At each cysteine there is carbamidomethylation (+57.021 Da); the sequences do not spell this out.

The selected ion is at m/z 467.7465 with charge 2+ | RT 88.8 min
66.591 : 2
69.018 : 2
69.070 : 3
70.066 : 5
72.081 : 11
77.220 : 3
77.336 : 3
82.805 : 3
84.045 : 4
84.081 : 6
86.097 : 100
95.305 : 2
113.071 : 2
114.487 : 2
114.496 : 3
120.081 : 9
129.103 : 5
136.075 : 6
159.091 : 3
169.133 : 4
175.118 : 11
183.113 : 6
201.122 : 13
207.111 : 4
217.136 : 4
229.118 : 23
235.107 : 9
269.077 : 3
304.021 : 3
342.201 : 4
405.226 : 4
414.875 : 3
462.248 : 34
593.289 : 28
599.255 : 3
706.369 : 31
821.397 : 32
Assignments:
- 175.118: y1
- 405.226: y3
- 462.248: y4
- 593.289: y5
- 706.369: y6
- 821.397: y7
- 229.118: b2
- 342.201: b3
- 201.122: a2
- 72.081: V immonium
- 86.097: L/I immonium
Proposed peptide: IDLMGMVR (firm)
Chemical formula: C39H71N11O11S2
Theoretical neutral mass: 933.4776 Da
Error: +0.9 ppm
Explained intensity: 74%
Source protein: Adenylyl-sulfate reductase subunit alpha (aprA, A0A9E4N5I0)
Precursor neutral mass: 933.478 Da
Order not fixed by the main ion series: M6-V7

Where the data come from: Recorded for this sample: organism: Loripes orbiculatus with symbionts (Candidatus Thiodiazotropha taylori, Shewanella sp.); material: gill tissue; setting: intertidal seagrass sediment. The protease used was trypsin. MS instrument: Q Exactive HF | fragmentation: HCD.